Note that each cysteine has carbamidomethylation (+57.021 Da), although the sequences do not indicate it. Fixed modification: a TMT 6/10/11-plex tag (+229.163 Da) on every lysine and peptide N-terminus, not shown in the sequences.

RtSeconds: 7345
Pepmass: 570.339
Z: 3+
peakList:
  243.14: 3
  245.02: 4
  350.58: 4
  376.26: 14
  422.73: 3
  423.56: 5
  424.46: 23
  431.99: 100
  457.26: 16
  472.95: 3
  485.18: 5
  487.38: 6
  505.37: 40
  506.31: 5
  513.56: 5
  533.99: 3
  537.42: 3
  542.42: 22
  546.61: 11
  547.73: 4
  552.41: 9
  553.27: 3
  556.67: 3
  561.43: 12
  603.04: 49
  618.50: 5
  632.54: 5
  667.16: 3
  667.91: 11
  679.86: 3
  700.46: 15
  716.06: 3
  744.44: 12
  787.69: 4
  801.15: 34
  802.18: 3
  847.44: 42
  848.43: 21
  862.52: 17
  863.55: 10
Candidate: AAQSLFPFIEK, probability 99%
Calculated monoisotopic mass: 1707.9965 Da
Explained intensity: 68%
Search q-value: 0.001
Neutral mass: 1707.995 Da
Fragment ions: y1 376.26, y5-18(2+) 422.73, b6(2+) 424.46, y5(2+) 431.99, b7(2+) 472.95, y2-18 487.38, y2 505.37, y2 iso1 506.31, b8-18(2+) 537.42, b8(2+) 546.61, b9(2+) 603.04, y3 618.50, b5 700.46, b6 847.44, b6 iso1 848.43, y5 862.52, y5 iso1 863.55

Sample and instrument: The sample under study is from Homo sapiens. Recorded for this sample: fraction: 5. The digest was prepared with trypsin. Instrument = Orbitrap Fusion Lumos; fragmentation = CID. The fragment scans are low resolution (about ±0.5 m/z).